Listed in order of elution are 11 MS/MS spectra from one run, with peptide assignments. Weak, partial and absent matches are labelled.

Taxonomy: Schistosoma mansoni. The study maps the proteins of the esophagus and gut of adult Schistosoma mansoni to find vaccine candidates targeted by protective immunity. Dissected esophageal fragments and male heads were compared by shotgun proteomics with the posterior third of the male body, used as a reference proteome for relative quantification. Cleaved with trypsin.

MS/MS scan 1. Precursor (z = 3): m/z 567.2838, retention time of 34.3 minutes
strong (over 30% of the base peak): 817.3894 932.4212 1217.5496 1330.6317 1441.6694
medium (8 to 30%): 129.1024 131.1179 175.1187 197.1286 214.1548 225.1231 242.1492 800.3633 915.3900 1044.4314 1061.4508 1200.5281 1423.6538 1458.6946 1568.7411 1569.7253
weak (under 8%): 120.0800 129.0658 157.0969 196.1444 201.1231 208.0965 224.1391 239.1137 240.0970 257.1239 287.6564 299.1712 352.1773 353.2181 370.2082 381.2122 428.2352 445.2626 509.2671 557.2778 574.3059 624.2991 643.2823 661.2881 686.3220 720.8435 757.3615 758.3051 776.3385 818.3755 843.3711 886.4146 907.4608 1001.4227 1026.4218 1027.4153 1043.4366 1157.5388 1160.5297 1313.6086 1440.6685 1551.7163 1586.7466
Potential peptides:
1. LQQIGVEN[Deamidated]NEENRR [probable]
2. LQQIGVENN[Deamidated]EENRR [unlikely]
The doubt is over which residue is modified.
Mods: deamidation on N8; Protein's organism: Schistosoma mansoni
Annotation for the leading candidate: 175.1187 [y1], 445.2626 [y3], 574.3059 [y4], 287.6564 [y4^2], 352.1773 [y5^2], 817.3894 [y6], 932.4212 [y7], 1061.4508 [y8], 1160.5297 [y9], 1217.5496 [y10], 1330.6317 [y11], 1458.6946 [y12], 1586.7466 [y13], 242.1492 [b2], 370.2082 [b3], 428.2352 [y3-NH3], 557.2778 [y4-NH3], 686.3220 [y5-NH3], 800.3633 [y6-NH3], 915.3900 [y7-NH3], 1044.4314 [y8-NH3], 1200.5281 [y10-NH3], 1313.6086 [y11-NH3], 1440.6685 [y12-H2O], 1441.6694 [y12-NH3], 720.8435 [y12-H2O^2], 1568.7411 [y13-H2O], 1569.7253 [y13-NH3], 224.1391 [b2-H2O], 225.1231 [b2-NH3], 214.1548 [a2], 129.1024 [int(GV-CO)], 157.0969 [int(GV)], 257.1239 [int(QQ)], 299.1712 [int(QIG)]

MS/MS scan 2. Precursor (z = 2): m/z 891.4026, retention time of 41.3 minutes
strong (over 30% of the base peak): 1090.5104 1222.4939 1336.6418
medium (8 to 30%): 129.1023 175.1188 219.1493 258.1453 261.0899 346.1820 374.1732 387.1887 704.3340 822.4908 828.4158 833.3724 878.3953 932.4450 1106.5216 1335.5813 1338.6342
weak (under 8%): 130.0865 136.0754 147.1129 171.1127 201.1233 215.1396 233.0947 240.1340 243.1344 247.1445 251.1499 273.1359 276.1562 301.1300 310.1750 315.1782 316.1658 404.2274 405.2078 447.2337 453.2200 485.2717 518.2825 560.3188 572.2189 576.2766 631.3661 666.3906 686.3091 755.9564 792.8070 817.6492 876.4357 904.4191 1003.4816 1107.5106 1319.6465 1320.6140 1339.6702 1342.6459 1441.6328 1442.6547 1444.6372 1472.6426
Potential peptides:
1. SRPTSFSN[Deamidated]NDDIHYK [likely]
Annotation: 147.1129 [y1], 310.1750 [y2], 447.2337 [y3], 560.3188 [y4], 904.4191 [y7], 1441.6328 [y12], 878.3953 [b8], 1222.4939 [b11], 1335.5813 [b12], 1472.6426 [b13], 129.1023 [y1-H2O], 130.0865 [y1-NH3], 1444.6372 [a13], 136.0754 [imm Y]

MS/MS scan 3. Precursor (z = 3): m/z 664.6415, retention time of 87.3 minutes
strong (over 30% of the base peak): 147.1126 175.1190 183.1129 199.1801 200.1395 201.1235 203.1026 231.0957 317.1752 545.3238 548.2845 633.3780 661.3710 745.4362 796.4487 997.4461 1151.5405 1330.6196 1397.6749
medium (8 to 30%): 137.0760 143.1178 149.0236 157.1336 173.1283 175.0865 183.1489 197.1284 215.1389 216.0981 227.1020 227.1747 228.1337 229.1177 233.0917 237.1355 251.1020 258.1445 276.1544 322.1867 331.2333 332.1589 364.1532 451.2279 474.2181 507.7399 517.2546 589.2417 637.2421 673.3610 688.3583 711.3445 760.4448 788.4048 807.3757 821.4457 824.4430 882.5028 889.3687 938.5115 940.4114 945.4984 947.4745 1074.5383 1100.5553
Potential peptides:
1. TEFTDFVHPEDRPNMR at M+1 [confident]
Mods: none; Protein's organism: Schistosoma mansoni
Annotation: 175.1190 [y1], 517.2546 [y4], 673.3610 [y5], 507.7399 [y8^2], 1151.5405 [y9], 1397.6749 [y11], 807.3757 [y13^2], 231.0957 [b2], 997.4461 [y8-NH3], 203.1026 [a2]

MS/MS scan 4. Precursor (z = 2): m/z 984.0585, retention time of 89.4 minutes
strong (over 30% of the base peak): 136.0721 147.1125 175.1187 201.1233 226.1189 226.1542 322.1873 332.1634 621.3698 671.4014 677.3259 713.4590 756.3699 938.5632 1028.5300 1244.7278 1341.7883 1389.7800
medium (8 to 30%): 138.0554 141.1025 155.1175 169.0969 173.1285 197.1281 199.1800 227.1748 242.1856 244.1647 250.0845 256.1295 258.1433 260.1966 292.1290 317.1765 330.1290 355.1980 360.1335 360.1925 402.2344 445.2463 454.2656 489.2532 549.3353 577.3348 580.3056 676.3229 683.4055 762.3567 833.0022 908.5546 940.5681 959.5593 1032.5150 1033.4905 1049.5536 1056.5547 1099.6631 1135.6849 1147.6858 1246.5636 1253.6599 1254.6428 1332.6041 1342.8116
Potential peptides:
1. KLTYAPEGPAPQPSAVVLK at M+1 [possible]
Annotation: 147.1125 [y1], 260.1966 [y2], 713.4590 [y7], 938.5632 [y9], 1389.7800 [y14], 242.1856 [b2], 577.3348 [b5], 1028.5300 [b10], 1253.6599 [b12], 549.3353 [a5], 226.1189 [int(GPA)], 256.1295 [int(PSA)], 258.1433 [int(SAV)], 355.1980 [int(PSAV)], 454.2656 [int(PSAVV)], 580.3056 [int(PQPSAV)]

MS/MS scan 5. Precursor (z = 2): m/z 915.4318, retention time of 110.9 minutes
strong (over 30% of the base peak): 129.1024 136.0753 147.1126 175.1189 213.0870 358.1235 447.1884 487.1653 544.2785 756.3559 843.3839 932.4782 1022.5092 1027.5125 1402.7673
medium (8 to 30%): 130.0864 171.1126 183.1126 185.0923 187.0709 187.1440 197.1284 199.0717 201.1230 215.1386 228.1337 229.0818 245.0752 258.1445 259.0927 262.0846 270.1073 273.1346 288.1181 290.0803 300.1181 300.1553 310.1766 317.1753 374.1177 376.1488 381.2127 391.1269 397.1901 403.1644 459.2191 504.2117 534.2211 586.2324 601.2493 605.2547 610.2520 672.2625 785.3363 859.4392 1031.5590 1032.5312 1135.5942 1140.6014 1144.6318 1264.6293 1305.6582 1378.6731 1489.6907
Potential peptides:
1. LGETC[Carbamidomethyl]ELIASPDYAYK [likely]
Annotation: 147.1126 [y1], 310.1766 [y2], 381.2127 [y3], 544.2785 [y4], 756.3559 [y6], 843.3839 [y7], 1027.5125 [y9], 1140.6014 [y10], 171.1126 [b2], 300.1553 [b3], 129.1024 [y1-H2O], 130.0864 [y1-NH3], 672.2625 [b6-H2O], 270.1073 [int(GET-H2O)], 288.1181 [int(GET)], 300.1181 [int(SPD)], 376.1488 [int(PDY)], 391.1269 [int(ETC[Carbamidomethyl])], 403.1644 [int(C[Carbamidomethyl]EL)], 447.1884 [int(PDYA)], 504.2117 [int(TC[Carbamidomethyl]EL)], 610.2520 [int(PDYAY)], 136.0753 [imm Y]

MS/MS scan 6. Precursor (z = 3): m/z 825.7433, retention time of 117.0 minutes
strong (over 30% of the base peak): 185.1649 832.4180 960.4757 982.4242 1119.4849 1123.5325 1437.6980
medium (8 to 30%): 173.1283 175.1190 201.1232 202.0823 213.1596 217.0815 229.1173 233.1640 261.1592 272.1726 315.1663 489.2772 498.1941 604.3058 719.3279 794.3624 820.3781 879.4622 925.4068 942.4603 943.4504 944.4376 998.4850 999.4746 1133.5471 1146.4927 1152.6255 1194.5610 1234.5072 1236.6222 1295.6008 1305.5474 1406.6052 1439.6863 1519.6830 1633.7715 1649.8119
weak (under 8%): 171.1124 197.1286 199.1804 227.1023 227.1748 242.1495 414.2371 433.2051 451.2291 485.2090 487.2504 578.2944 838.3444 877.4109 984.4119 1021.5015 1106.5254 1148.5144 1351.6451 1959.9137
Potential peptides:
1. GLTDKVDIILTADHGMSETSNTR at M+1 [confident]
Mods: none; Protein's organism: Schistosoma mansoni
Annotation: 175.1190 [y1], 578.2944 [y5], 794.3624 [y7], 925.4068 [y8], 982.4242 [y9], 1119.4849 [y10], 1234.5072 [y11], 1305.5474 [y12], 1406.6052 [y13], 1519.6830 [y14], 171.1124 [b2], 832.4180 [b16-NH3^2]

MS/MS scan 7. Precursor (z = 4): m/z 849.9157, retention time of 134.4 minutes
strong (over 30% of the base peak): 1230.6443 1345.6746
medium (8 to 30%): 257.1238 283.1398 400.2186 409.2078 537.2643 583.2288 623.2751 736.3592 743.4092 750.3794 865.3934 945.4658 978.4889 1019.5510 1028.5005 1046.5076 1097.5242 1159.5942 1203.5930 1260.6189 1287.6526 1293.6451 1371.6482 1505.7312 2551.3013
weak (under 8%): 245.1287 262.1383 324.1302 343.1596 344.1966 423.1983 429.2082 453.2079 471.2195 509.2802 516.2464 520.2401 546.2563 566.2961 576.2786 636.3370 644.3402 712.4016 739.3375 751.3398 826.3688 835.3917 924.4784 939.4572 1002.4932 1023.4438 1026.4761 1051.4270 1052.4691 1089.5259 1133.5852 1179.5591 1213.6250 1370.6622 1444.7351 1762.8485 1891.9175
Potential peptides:
1. HGEVC[Carbamidomethyl]PANWKPNSATIKPDPVASLSYFSSVH at M+1 [likely]
2. HGEVC[Carbamidomethyl]PANWKPN[Deamidated]SATIKPDPVASLSYFSSVH [unlikely]
The 1 Da shift has two readings: isotope or deamidation.
Protein's organism: Schistosoma mansoni
Annotation for the leading candidate: 429.2082 [y4], 576.2786 [y5], 739.3375 [y6], 826.3688 [y7], 939.4572 [y8], 1026.4761 [y9], 1097.5242 [y10], 1293.6451 [y12], 1505.7312 [y14], 924.4784 [y17^2], 324.1302 [b3], 423.1983 [b4], 583.2288 [b5], 1051.4270 [b9], 1762.8485 [b16], 1023.4438 [a9]

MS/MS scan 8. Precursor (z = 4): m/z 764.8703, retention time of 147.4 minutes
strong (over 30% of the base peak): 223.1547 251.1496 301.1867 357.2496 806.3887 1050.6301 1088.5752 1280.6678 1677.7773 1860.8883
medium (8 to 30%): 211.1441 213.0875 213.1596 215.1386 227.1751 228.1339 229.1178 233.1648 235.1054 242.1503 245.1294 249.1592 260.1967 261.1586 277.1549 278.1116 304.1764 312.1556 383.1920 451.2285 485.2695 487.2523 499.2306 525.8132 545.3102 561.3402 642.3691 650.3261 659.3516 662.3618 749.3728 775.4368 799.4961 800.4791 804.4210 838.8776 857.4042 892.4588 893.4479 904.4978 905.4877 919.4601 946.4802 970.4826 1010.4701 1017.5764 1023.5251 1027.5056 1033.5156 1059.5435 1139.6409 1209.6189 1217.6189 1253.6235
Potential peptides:
1. GIKPEHIITM[Dioxidation]MYDDIAYNLM[Oxidation]NPFPGK [unlikely]
2. GIKPEHIITMM[Dioxidation]YDDIAYNLM[Oxidation]NPFPGK [unlikely]
The doubt is over which residue is modified.
Annotation for the leading candidate: 301.1867 [y3], 545.3102 [y5], 659.3516 [y6], 806.3887 [y7], 919.4601 [y8], 1033.5156 [y9], 662.3618 [b6], 775.4368 [b7], 838.8776 [b14^2], 1860.8883 [b16]

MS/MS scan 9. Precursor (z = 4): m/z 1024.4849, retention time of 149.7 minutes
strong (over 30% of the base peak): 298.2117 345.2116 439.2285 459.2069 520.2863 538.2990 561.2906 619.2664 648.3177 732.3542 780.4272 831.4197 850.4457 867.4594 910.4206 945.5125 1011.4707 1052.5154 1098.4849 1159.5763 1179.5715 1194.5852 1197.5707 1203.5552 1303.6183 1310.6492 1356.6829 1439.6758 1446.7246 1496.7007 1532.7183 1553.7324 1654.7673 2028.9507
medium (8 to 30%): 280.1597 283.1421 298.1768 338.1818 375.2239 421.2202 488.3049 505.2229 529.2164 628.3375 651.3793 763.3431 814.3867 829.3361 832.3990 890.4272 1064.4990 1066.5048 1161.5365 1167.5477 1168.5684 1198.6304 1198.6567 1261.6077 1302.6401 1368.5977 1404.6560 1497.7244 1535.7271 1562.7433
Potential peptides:
1. SIHTVLESPTEPVTEYNFSSNESHFTSELVLNEDNK at M+1 [likely]
2. SIHTVLESPTEPVTEYNFSSN[Deamidated]ESHFTSELVLNEDNK [unlikely]
The 1 Da shift has two readings: isotope or deamidation.
Annotation for the leading candidate: 505.2229 [y4], 619.2664 [y5], 732.3542 [y6], 831.4197 [y7], 1261.6077 [y11], 338.1818 [b3], 439.2285 [b4], 538.2990 [b5], 651.3793 [b6], 780.4272 [b7], 867.4594 [b8], 1194.5852 [b11], 1066.5048 [b19^2], 814.3867 [y7-NH3], 421.2202 [b4-H2O], 520.2863 [b5-H2O], 298.1768 [int(PVT)]

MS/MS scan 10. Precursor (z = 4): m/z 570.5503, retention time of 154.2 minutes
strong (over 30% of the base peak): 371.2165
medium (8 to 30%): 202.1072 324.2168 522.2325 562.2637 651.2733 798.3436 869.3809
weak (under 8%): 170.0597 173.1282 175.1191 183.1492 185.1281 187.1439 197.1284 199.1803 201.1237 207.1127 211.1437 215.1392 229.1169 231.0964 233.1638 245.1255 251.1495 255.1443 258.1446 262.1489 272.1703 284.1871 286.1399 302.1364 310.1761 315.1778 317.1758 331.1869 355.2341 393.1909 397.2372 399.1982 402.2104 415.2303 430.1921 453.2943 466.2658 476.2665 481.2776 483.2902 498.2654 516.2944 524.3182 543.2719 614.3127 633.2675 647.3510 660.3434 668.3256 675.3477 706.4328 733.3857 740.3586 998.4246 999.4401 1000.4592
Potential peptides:
1. KSAQM[Oxidation]LLQLLHNAFSN[Deamidated]GVYK [likely]
Annotation: 310.1761 [y2], 466.2658 [y4], 668.3256 [y6], 415.2303 [b4], 562.2637 [b5], 675.3477 [b6], 399.1982 [y7-H2O^2], 498.2654 [b5-CH4SO], 647.3510 [a6]

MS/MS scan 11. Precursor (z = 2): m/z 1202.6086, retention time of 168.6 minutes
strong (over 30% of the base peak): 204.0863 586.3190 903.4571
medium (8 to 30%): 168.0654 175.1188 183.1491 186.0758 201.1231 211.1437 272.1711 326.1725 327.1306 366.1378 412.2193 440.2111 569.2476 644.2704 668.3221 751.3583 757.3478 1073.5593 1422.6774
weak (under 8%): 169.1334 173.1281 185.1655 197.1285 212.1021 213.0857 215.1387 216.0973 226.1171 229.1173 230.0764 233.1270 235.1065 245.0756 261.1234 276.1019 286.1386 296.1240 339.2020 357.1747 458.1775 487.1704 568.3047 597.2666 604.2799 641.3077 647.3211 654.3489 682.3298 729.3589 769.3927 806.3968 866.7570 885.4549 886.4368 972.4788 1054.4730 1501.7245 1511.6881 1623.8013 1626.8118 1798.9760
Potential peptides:
1. IPLDGGEVTVFSDGLPGYPDNIK at M+1 [probable]
Mods: none
Annotation: 586.3190 [y5], 806.3968 [y7], 903.4571 [y8], 1073.5593 [y10], 1422.6774 [y13], 211.1437 [b2], 682.3298 [b7], 568.3047 [y5-H2O], 885.4549 [y8-H2O], 886.4368 [y8-NH3], 183.1491 [a2], 230.0764 [int(DGG)], 286.1386 [int(LDG)], 326.1725 [int(PLD)], 327.1306 [int(PDN)], 440.2111 [int(PDNI)]